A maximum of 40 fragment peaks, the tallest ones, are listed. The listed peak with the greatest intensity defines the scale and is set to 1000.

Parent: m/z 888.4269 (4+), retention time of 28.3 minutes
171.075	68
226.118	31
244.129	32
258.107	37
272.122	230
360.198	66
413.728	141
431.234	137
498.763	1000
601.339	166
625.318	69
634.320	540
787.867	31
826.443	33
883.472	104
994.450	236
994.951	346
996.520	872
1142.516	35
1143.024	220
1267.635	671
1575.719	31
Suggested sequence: AGEVGPP[Oxidation]GP[Oxidation]P[Oxidation]GPAGEKGAP[Oxidation]GADGPAGAP[Oxidation]GTP[Oxidation]GPQGIAGQR (15%); else AGEVGP[Oxidation]P[Oxidation]GPP[Oxidation]GPAGEKGAP[Oxidation]GADGPAGAP[Oxidation]GTP[Oxidation]GPQGIAGQR (15%)
Measured neutral mass: 3549.678 Da
Fragment assignments (best match): {"P[Oxidation]G internal": 171.075, "PQ internal": 226.118, "b3": 258.107, "P[Oxidation]GT internal": 272.122, "y3": 360.198, "y8^2": 413.728, "y4": 431.234, "y10^2": 498.763, "y6": 601.339, "y13-H2O^2": 625.318, "y13^2": 634.320, "b18^2": 787.867, "y8": 826.443, "y9": 883.472, "b23^2": 994.450, "b23^2+i": 994.951, "y10": 996.520, "b27^2": 1142.516, "y13": 1267.635}

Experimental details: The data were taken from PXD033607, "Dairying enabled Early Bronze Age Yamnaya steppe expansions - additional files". Protease: trypsin. Source instrument: Q Exactive HF.